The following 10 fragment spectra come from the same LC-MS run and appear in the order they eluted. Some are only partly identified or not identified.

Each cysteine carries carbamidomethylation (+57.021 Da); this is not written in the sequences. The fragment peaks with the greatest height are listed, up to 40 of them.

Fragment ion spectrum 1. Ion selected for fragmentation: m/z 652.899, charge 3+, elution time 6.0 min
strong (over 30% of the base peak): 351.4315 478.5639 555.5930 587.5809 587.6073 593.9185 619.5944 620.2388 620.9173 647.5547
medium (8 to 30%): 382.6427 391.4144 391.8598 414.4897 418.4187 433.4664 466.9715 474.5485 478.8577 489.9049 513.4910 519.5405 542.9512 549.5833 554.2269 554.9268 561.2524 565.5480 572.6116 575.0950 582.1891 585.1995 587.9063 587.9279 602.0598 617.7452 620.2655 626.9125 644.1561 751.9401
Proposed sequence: no peptide assigned

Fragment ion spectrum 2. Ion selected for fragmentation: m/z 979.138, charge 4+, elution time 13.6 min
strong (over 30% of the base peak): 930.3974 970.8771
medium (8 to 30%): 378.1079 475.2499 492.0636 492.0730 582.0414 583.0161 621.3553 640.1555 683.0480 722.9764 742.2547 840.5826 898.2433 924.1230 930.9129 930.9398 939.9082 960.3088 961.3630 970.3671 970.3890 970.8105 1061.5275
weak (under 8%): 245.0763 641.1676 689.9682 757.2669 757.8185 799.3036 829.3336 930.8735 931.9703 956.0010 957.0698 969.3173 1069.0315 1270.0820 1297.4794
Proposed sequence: no reliable match

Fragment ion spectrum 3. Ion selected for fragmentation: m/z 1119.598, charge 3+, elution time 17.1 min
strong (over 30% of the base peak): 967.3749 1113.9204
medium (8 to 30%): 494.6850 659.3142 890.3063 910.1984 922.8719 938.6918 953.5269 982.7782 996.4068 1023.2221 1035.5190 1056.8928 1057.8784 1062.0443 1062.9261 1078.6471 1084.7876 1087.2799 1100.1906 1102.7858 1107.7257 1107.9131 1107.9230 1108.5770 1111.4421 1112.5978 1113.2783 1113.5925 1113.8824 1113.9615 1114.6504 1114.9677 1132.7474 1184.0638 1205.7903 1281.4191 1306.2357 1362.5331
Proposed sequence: LMTLY(ph)LFANNLSALPTEALAPLRALQYLR
Probability: 0.20
Other contenders: LMTLYLFANNLSALPTEALAPLRALQY(ph)LR (prob. 0.15)
The fragments leave the site open.
Fragment ions for the first candidate: 1113.5925 (parent-H2O+++), 1113.9204 (parent-NH3+++)

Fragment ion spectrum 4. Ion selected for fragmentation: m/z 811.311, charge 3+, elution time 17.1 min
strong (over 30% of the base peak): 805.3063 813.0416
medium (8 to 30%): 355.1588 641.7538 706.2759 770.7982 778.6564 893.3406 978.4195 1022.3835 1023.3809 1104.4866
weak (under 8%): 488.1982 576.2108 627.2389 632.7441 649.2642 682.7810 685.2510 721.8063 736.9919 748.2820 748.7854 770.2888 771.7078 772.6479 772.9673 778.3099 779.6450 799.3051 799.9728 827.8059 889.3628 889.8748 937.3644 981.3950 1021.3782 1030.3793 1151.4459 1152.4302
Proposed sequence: NGSLDS(ph)PGKQDTEEDEEEDEK isolated at M+1
Probability: 0.90
Other contenders: n/a
Fragment ions: 355.1588 (b4-NH3), 576.2108 (y9++), 649.2642 (y5), 748.2820 (y12++), 748.7854 (y12++ 13C), 772.9673 (y20+++), 778.3099 (y6), 805.3063 (parent-NH3+++), 889.3628 (y15++), 893.3406 (y7), 981.3950 (y17-H3PO4++), 1021.3782 (y17-H2O++), 1022.3835 (y8), 1023.3809 (y8 13C), 1030.3793 (y17++)

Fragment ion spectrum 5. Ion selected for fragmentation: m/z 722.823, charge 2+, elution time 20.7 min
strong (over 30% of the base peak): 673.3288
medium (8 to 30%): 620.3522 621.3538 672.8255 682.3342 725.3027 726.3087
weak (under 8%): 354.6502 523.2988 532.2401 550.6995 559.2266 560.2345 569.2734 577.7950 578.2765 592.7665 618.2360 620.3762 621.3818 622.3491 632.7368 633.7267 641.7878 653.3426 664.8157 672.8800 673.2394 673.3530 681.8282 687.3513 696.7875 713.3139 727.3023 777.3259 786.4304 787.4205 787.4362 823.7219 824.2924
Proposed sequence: no reliable match

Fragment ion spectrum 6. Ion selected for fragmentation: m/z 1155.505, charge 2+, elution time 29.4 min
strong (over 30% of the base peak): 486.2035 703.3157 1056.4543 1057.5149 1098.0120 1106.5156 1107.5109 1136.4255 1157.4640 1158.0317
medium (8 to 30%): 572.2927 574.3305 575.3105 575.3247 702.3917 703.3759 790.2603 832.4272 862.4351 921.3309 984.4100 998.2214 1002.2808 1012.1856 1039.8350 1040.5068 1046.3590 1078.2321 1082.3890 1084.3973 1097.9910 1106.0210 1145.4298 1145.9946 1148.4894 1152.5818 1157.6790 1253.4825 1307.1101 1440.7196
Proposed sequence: not identified

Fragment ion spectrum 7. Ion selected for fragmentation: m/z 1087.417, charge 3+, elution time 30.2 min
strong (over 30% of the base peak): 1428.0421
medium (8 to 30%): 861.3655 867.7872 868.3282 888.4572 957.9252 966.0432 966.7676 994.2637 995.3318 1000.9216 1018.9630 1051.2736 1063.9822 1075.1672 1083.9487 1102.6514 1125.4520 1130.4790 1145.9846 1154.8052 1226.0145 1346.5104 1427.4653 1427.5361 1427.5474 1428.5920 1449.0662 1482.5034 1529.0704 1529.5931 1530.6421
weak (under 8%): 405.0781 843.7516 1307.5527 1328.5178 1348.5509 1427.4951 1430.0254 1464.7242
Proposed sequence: no confident match

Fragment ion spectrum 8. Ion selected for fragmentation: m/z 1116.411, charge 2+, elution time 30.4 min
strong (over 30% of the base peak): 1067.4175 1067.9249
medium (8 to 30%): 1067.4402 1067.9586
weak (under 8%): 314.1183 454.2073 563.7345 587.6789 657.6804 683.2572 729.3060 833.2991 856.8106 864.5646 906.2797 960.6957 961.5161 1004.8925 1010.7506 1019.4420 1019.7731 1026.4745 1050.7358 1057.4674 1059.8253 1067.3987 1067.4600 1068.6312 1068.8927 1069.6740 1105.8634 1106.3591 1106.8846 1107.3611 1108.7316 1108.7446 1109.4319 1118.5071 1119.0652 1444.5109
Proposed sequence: no confident match

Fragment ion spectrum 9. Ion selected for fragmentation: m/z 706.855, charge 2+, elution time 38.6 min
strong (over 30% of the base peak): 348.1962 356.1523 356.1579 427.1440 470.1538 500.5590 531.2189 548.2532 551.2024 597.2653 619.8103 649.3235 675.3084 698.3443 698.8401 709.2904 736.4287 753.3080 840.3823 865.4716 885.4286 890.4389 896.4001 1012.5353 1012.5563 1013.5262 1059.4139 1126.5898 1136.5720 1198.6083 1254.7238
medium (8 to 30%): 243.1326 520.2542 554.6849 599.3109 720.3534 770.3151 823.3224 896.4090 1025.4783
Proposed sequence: no peptide assigned

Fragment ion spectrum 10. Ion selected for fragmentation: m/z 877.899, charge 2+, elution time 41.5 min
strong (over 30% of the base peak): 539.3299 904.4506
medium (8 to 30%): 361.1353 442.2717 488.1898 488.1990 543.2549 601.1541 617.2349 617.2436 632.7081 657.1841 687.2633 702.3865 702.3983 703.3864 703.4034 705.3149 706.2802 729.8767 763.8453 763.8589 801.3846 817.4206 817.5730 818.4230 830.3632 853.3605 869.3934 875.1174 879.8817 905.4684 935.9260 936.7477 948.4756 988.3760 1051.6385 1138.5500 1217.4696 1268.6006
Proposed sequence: no reliable match

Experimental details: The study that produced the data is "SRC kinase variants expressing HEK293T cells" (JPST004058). The analysed material came from Homo sapiens. Sample conditions: strain: HEK293T; material: cell lysate; extract: TiO2 phosphopeptide enrichment. Peptides were produced with trypsin as the protease.